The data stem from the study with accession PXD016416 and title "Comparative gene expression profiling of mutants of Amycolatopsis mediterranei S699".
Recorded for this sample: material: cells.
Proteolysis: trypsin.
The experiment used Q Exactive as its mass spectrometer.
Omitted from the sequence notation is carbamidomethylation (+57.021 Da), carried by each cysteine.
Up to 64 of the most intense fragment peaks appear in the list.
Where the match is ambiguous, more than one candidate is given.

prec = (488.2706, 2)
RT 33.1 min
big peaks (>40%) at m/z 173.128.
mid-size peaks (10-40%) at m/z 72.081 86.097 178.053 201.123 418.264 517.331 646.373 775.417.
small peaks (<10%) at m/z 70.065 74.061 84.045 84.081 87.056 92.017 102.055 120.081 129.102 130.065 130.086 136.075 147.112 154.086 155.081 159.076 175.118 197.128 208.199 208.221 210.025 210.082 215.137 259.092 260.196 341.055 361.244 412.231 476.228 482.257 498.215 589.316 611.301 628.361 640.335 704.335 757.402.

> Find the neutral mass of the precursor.
974.527 Da; that is (m/z − 1.00728) times 2.

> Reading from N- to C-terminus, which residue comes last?
That is lysine (K).

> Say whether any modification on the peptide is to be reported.
Modifications to report: none.

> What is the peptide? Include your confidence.
SLEEVGTLK
Confidence: almost certain

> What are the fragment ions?
immonium V = 72.081, immonium T = 74.061, immonium E-H2O = 84.045, immonium K-NH3 = 84.081, immonium L/I = 86.097, immonium E = 102.055, y1-H2O+ = 129.102, y1-NH3+ = 130.086, y1+ = 147.112, internal GT = 159.076, a2+ = 173.128, internal TL-H2O = 197.128, b2+ = 201.123, internal TL = 215.137, internal EE = 259.092, y2+ = 260.196, y3+ = 361.244, y4+ = 418.264, y5+ = 517.331, y6-H2O+ = 628.361, y6+ = 646.373, y7-H2O+ = 757.402, y7+ = 775.417

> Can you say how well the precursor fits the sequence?
The mass error is -1.8 ppm, as the calculated m/z is 488.2715.

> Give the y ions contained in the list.
y1, y2, y3, y4, y5, y6 and y7.

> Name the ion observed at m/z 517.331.
Peak m/z 517.331 -> y5+: the last 5 residues (VGTLK), charge 1+.